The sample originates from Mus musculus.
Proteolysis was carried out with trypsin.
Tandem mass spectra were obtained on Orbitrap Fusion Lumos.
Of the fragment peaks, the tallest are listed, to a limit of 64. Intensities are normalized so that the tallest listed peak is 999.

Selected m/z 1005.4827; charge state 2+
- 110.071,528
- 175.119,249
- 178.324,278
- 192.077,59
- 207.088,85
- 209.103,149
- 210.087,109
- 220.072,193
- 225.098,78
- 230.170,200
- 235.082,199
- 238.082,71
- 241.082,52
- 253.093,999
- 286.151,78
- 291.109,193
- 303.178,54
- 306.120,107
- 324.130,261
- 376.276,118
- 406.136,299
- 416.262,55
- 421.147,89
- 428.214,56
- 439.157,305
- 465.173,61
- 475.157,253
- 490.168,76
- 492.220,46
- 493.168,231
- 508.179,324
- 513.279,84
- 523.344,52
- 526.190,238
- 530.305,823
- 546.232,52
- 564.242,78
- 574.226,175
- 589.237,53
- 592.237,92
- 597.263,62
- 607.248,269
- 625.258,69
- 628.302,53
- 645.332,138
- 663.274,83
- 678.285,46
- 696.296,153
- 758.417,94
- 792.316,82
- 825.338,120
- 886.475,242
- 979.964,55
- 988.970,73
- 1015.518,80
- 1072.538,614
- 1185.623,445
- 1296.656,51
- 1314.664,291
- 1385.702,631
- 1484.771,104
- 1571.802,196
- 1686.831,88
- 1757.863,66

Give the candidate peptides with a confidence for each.
(tmt)-DT(ph)VAELGEQIDNLQR
How sure: 99%

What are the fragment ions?
175.12 y1 | 230.17 whole tag | 286.15 y2-NH3 | 303.18 y2 | 416.26 y3 | 428.21 int LGEQ | 513.28 y4-NH3 | 530.31 y4 | 628.30 y5-NH3 | 645.33 y5 | 758.42 y6 | 886.48 y7 | 1015.52 y8 | 1072.54 y9 | 1185.62 y10 | 1296.66 y11-H2O | 1314.66 y11 | 1385.70 y12 | 1484.77 y13

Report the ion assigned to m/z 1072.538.
The ion y9 gives the peak at m/z 1072.538; it corresponds to the last 9 residues (GEQIDNLQR), charge 1+.

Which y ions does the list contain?
y1, y2, y3, y4, y5, y6, y7, y8, y9, y10, y11, y12 and y13.